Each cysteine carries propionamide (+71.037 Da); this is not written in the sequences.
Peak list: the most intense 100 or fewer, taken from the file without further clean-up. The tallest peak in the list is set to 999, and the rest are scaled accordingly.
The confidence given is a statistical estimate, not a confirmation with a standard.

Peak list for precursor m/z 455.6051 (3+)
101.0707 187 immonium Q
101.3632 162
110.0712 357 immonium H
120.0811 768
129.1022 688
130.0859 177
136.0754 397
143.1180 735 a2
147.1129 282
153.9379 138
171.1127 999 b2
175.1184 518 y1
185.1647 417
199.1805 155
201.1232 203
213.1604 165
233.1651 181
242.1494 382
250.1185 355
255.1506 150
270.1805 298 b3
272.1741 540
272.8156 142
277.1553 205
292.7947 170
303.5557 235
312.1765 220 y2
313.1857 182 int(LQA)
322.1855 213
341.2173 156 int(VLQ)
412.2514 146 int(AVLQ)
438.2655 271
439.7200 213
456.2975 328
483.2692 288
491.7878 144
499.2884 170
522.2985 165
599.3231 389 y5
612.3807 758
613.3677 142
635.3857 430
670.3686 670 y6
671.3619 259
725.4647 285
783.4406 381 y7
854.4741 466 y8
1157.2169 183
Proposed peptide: VAVLQALASTVHR (99%)
Modified residues: none | Formula: C60H105N19O17 | Calculated mass: 1363.7936 Da | Error: -0.1 ppm | Bonds covered: 8 of 12 | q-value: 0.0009 | Protein match: Small ribosomal subunit protein mS39 (PTCD3, Q2KI62) | Location: 68-80 | Taxon: Bos taurus | Measured neutral mass: 1363.793 Da

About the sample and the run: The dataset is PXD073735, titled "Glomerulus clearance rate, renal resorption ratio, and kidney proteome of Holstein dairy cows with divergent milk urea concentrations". Species of origin: Bos taurus. Sample details: strain: German Holstein; material: kidney cortex and medulla; medium: total mixed ration, 15% crude protein. Proteins were subjected to digestion with trypsin. Spectra were acquired on Q Exactive HF.